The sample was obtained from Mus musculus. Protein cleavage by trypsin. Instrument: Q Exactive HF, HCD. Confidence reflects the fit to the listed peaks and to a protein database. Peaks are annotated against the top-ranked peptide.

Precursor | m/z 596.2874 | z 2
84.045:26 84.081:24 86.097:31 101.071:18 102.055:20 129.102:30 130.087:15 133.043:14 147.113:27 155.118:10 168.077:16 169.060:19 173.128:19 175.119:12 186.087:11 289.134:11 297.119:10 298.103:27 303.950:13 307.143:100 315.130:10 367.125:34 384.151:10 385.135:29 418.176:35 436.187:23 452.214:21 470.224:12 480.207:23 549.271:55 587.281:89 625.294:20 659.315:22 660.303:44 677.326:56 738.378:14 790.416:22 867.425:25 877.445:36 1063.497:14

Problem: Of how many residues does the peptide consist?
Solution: The peptide is 10 residues long.

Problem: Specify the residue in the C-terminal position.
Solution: Lysine (K)

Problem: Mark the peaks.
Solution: 147.113 y1 +K, 307.143 y2 +C[+57.0215], 436.187 y3 +E, 549.271 y4 +L, 677.326 y5 +Q, 790.416 y6 +I, 877.445 y7 +S, 186.087 b2 +QG, 315.130 b3 +E, 129.102 y1-H2O, 130.087 y1-NH3, 289.134 y2-H2O, 418.176 y3-H2O, 659.315 y5-H2O, 660.303 y5-NH3, 168.077 b2-H2O, 169.060 b2-NH3, 297.119 b3-H2O, 298.103 b3-NH3, 384.151 b4-H2O, 385.135 b4-NH3, 625.294 b6-H2O, 738.378 b7-H2O, 867.425 b8-H2O, 101.071 a1, 587.281 precursor-H2O^2+, 84.045 Imm-E-H2O, 84.081 Imm-K-NH3, 86.097 Imm-L/I, 102.055 Imm-E, 133.043 Imm-C(cam)

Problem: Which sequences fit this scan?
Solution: QGESIQLEC[+57.0215]K
Conf.: firm
Alternative assignments: none found

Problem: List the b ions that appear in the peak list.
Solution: b2 and b3.

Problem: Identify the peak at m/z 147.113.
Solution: m/z: 147.113 | Ion: y1 | Description: the last residue (K), charge 1+

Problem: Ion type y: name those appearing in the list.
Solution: y1, y2, y3, y4, y5, y6 and y7.

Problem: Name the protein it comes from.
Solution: Titin (Ttn, A2ASS6), residues 7266 to 7275.